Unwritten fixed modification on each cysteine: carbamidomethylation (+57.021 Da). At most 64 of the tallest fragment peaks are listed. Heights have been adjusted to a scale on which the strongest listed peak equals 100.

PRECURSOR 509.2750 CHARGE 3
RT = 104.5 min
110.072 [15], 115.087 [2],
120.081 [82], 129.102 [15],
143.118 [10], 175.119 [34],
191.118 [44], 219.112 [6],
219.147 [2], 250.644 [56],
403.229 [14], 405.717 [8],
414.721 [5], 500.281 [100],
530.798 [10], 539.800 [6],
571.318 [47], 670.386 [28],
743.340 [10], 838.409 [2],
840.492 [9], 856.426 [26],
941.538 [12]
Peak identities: 110.07 [immonium H], 120.08 [immonium F], 175.12 [y1], 191.12 [a2], 219.11 [b2], 250.64 [y4++], 403.23 [y3], 500.28 [y4], 530.80 [y10-H2O++], 539.80 [y10++], 571.32 [y5], 670.39 [y6], 743.34 [b7], 840.49 [y8], 856.43 [b8], 941.54 [y9]
Assignment: AFTQHTGIVAPLDR
Probability: 50%
Runners-up: AFTQHTGLVAPLDR [50%]
These differ only by I and L, which have the same mass.

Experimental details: The material is from Pseudomonas putida KT2440. Experimental condition: strain: PaW85 (KT2440 isogenic); material: whole cells; genotype: rluA deletion; medium: M9 glucose + casamino acids; time: mid-log phase. Protein cleavage by trypsin. The spectra were recorded on LTQ Orbitrap XL.